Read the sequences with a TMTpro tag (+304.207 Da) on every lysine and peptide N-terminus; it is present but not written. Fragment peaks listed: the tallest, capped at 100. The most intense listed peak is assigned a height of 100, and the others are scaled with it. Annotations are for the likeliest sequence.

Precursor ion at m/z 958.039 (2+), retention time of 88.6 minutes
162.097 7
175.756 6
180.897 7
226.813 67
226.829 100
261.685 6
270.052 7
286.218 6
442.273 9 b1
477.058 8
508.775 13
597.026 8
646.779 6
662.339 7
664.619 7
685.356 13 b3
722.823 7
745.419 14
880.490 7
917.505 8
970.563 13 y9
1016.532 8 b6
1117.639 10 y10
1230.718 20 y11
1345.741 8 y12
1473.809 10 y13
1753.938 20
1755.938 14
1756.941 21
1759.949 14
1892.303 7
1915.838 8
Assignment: HQDLFAILGQLAER
Reliability: 90%
Intensity explained: 20%
Neutral mass: 1914.063 Da

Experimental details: The sample was digested using trypsin. The spectra were recorded on Orbitrap Fusion Lumos.